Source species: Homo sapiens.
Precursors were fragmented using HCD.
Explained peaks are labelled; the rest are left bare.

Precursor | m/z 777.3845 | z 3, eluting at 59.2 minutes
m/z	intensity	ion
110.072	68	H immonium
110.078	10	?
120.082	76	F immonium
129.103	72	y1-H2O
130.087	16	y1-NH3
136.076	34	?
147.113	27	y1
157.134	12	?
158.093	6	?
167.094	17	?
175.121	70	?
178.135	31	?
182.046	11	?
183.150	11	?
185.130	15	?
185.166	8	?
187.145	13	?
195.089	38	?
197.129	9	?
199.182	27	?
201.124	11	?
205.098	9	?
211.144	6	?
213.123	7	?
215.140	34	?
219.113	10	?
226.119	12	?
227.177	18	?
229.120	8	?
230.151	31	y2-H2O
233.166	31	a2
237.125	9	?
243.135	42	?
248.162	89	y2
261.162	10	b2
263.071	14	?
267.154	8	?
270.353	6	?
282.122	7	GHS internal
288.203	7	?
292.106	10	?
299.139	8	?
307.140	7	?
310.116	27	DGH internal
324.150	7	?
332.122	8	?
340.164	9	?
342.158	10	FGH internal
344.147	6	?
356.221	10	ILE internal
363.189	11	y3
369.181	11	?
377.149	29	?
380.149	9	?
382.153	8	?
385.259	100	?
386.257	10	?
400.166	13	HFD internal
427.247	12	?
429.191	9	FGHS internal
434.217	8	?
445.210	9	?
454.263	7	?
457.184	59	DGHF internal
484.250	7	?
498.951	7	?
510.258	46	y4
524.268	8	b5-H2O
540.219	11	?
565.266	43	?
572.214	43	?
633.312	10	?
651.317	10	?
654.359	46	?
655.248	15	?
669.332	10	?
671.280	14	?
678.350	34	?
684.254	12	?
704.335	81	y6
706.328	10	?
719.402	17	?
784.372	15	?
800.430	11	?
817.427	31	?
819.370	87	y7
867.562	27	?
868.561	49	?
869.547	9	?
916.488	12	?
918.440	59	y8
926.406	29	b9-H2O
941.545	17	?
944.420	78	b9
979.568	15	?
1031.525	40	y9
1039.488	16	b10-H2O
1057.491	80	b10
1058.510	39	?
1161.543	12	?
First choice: LFGHSTEGDILELVDGHFDTK, almost certain, 99%
Modified residues: none
Monoisotopic mass: 2329.1226 Da
Error: +3.9 ppm
Backbone bonds with an ion: 11 of 20
Protein: Enolase-phosphatase E1 (ENOPH1, Q9UHY7)
Species: Homo sapiens